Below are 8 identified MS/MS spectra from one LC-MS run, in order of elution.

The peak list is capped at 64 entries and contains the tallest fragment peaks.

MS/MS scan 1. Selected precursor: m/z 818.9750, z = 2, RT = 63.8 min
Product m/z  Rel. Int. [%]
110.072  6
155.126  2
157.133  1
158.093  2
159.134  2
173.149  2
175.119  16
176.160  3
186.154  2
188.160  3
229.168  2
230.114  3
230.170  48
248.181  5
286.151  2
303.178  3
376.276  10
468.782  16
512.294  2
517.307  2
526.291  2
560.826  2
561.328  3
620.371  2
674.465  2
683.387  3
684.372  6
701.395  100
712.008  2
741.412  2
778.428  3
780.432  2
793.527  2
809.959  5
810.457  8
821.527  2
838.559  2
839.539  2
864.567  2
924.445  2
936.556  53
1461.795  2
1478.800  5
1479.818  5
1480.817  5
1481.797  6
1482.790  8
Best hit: [TMT6plex]-SK[TMT6plex]FDPSLTQR
Confidence: 0.99
Molecular formula: C67[13C]8H123N17[15N]2O21
Species: Felis catus
Identified fragments: 701.40 [y6+], 936.56 [b4+], 230.17 [cleaved tag], 175.12 [y1+], 810.46 [p-NH3++], 684.37 [y6-NH3+], 683.39 [y6-H2O+], 230.11 [int(TQ)], 303.18 [y2+], 793.53 [a3+], 286.15 [y2-NH3+], 158.09 [y1-NH3+], 674.47 [b2+], 517.31 [y4+], 821.53 [b3+], 560.83 [b6++]

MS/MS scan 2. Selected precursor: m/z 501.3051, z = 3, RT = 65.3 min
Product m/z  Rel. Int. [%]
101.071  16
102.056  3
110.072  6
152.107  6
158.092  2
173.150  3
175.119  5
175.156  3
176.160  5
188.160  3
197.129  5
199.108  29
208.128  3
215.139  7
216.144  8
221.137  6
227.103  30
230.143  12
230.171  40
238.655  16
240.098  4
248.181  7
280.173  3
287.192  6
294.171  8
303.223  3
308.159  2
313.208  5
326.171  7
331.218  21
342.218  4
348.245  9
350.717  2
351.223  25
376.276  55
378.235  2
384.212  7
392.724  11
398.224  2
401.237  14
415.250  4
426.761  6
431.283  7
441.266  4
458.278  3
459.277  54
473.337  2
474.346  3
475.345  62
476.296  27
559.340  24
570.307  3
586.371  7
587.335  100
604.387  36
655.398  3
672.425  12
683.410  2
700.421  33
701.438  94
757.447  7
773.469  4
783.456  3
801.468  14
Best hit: [TMT6plex]-TQQLTPEVK[TMT6plex]
Confidence: 0.99
Molecular formula: C61[13C]8H118N14[15N]2O20
Species: Felis catus
Identified fragments: 587.34 [b3+], 701.44 [y4+], 475.35 [y2+], 376.28 [y1+], 459.28 [b2+], 230.17 [cleaved tag], 604.39 [y3+], 700.42 [b4+], 227.10 [int(PE)], 199.11 [int(TP)], 351.22 [y4++], 559.34 [a3+], 331.22 [b1+], 101.07 [Q immonium], 801.47 [b5+], 672.43 [a4+], 215.14 [int(LT)], 431.28 [a2+], 586.37 [y3-H2O+], 326.17 [int(PEV)], 197.13 [int(LT-H2O)], 342.22 [y4-H2O++], 441.27 [b2-H2O+], 773.47 [a5+], 303.22 [a1+], 570.31 [b3-NH3+], 102.06 [E immonium], 783.46 [b5-H2O+], 308.16 [int(PEV-H2O)]

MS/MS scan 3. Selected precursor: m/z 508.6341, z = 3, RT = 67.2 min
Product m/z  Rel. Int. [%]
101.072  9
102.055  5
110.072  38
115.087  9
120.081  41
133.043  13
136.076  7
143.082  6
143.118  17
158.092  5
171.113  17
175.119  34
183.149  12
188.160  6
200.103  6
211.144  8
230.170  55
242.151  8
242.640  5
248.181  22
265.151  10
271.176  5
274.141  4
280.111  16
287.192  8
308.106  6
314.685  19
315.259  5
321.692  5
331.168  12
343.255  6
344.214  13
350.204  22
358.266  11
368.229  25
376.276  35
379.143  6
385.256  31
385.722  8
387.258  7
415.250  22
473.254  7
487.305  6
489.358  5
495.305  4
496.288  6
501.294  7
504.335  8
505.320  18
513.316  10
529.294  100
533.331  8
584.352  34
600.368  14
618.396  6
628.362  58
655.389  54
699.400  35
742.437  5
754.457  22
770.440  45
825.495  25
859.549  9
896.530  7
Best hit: [TMT6plex]-NANVAAVAAQPLR
Confidence: 0.99
Molecular formula: C63[13C]4H115N20[15N]O19
Species: Felis catus
Identified fragments: 529.29 [b3+], 628.36 [b4+], 230.17 [cleaved tag], 655.39 [y6+], 770.44 [b6+], 699.40 [b5+], 584.35 [y5+], 175.12 [y1+], 385.26 [y3+], 825.50 [y8+], 368.23 [y3-NH3+], 754.46 [y7+], 415.25 [b2+], 143.12 [int(VA-CO)], 171.11 [int(VA)], 600.37 [a4+], 344.21 [b1+], 183.15 [int(PL-CO)], 513.32 [y4+], 115.09 [int(AA-CO)], 101.07 [Q immonium], 242.15 [int(VAA)], 211.14 [int(PL)], 387.26 [a2+], 501.29 [a3+], 896.53 [y9+], 200.10 [int(AQ)], 496.29 [y4-NH3+], 143.08 [int(AA)], 271.18 [y2-NH3+], 158.09 [y1-NH3+], 742.44 [a6+], 495.31 [y4-H2O+]

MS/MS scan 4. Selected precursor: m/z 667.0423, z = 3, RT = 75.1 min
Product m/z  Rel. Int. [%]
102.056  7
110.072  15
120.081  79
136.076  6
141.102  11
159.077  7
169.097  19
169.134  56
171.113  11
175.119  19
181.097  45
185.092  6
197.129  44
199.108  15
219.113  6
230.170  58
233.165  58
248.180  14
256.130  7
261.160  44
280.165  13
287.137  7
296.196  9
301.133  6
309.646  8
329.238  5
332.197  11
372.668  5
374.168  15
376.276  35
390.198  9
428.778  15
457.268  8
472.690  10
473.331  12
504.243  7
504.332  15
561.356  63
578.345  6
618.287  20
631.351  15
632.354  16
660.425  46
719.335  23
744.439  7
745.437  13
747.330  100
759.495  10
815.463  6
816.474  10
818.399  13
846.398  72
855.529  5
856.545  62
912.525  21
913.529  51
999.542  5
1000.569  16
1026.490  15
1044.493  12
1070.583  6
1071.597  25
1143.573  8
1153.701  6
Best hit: [TMT6plex]-C[Carbamidomethyl]NNEVPTVPVVGQK[TMT6plex]
Confidence: 0.99
Molecular formula: C81[13C]8H149N21[15N]2O26S
Species: Felis catus
Identified fragments: 747.33 [b4+], 846.40 [b5+], 561.36 [y3+], 856.55 [y6+], 230.17 [cleaved tag], 660.43 [y4+], 376.28 [y1+], 719.34 [a4+], 618.29 [b3+], 504.33 [y2+], 428.78 [y6++], 1026.49 [b7-H2O+], 818.40 [a5+], 1044.49 [b7+], 759.50 [y5+], 390.20 [b1+], 296.20 [int(VPV)], 1143.57 [b8+], 504.24 [b2+], 102.06 [E immonium]

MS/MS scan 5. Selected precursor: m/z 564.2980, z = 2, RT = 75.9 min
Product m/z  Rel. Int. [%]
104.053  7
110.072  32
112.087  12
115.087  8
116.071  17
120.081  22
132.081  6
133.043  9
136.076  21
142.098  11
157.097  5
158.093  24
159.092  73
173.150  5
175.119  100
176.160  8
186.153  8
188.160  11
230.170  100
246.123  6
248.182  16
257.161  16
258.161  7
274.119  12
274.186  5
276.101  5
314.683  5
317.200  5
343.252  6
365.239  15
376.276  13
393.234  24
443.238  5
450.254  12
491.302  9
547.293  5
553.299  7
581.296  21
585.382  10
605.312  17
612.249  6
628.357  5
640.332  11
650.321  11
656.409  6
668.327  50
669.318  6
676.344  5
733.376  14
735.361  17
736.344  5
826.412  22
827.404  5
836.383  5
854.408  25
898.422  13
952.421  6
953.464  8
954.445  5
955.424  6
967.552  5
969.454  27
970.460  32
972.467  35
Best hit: [TMT6plex]-YGMSWVR
Confidence: 0.99
Molecular formula: C49[13C]4H79N12[15N]O12S
Identified fragments: 230.17 [cleaved tag], 175.12 [y1+], 159.09 [W immonium], 668.33 [b4+], 854.41 [b5+], 158.09 [y1-NH3+], 393.23 [b1+], 826.41 [a5+], 136.08 [Y immonium], 581.30 [b3+], 735.36 [y6+], 257.16 [y2-NH3+], 365.24 [a1+], 450.25 [b2+], 274.12 [int(SW)], 112.09 [R-NH3 immonium], 650.32 [b4-H2O+], 640.33 [a4+], 104.05 [M immonium], 553.30 [a3+], 246.12 [int(SW-CO)], 443.24 [y3-NH3+], 276.10 [int(GMS)], 274.19 [y2+], 547.29 [y4+]

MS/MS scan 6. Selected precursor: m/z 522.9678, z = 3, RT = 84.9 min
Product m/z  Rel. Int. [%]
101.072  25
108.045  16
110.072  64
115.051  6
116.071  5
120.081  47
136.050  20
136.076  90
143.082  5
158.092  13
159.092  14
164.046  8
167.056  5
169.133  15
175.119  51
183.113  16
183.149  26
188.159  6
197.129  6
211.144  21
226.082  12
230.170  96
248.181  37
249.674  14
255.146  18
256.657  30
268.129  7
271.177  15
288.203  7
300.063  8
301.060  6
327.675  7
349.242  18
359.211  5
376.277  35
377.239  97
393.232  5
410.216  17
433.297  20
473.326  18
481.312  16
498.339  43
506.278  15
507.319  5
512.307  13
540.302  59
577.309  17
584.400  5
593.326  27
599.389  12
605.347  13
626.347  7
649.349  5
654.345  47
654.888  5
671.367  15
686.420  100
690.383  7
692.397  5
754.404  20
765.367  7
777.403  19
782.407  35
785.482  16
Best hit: [TMT6plex]-FYNQVSTPLLR
Confidence: 0.99
Molecular formula: C70[13C]4H116N17[15N]O19
Species: Felis catus
Identified fragments: 686.42 [y6+], 377.24 [b1+], 230.17 [cleaved tag], 136.08 [Y immonium], 540.30 [b2+], 175.12 [y1+], 120.08 [F immonium], 654.35 [b3+], 498.34 [y4+], 782.41 [b4+], 183.15 [int(PL-CO)], 101.07 [Q immonium], 211.14 [int(PL)], 754.40 [a4+], 349.24 [a1+], 481.31 [y4-NH3+], 785.48 [y7+], 271.18 [y2-NH3+], 249.67 [y4++], 512.31 [a2+], 158.09 [y1-NH3+], 599.39 [y5+], 288.20 [y2+], 626.35 [a3+]

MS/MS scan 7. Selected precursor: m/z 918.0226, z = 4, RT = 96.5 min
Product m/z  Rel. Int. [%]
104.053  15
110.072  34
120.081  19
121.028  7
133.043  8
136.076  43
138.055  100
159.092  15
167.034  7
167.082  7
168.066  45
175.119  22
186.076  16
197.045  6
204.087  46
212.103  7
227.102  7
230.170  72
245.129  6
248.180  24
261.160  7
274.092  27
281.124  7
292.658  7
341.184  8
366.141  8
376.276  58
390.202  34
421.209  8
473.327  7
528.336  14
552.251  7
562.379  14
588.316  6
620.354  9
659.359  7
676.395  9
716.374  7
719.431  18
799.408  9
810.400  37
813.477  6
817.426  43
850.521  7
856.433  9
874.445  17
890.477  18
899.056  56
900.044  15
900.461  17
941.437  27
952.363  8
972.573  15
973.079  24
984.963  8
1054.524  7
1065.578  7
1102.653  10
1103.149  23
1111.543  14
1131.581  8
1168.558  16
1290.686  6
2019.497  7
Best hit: [TMT6plex]-C[Carbamidomethyl]PPPEMLGGPSIFIFPPK[TMT6plex]PK[TMT6plex]DTLSISR
Confidence: 0.90
Molecular formula: C161[13C]12H277N36[15N]3O43S2
Identified fragments: 230.17 [cleaved tag], 899.06 [y12++], 810.40 [b5+], 390.20 [b1+], 941.44 [b6+], 973.08 [y13++ iso1], 1103.15 [y15++ iso1], 175.12 [y1+], 120.08 [F immonium], 1168.56 [b9+], 104.05 [M immonium], 972.57 [y13++], 1111.54 [b8+], 1102.65 [y15++], 676.40 [y6+], 421.21 [int(PPPE)], 133.04 [C(cam) immonium], 212.10 [int(GGP)], 850.52 [y11++], 1054.52 [b7+], 245.13 [y2-NH3+]

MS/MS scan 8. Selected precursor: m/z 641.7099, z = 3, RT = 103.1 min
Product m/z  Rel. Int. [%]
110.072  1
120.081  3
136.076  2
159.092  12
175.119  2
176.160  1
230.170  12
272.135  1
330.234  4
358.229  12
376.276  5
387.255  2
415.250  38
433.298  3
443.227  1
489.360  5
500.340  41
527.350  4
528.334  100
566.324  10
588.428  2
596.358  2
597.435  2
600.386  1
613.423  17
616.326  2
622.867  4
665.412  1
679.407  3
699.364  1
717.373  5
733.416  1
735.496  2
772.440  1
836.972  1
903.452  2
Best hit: [TMT6plex]-SQGNTWLTAFVLK[TMT6plex]
Confidence: 0.90
Molecular formula: C84[13C]8H145N19[15N]2O23
Species: Felis catus
Identified fragments: 159.09 [W immonium], 230.17 [cleaved tag], 489.36 [y2+], 717.37 [b5+], 376.28 [y1+], 120.08 [F immonium], 588.43 [y3+], 903.45 [b6+], 616.33 [b4+], 735.50 [y4+], 699.36 [b5-H2O+]

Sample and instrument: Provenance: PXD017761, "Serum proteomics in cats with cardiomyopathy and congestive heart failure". Material from Felis catus was analysed. Conditions of this sample: material: serum. The peptides result from digestion with trypsin. Mass spectrometer: Q Exactive.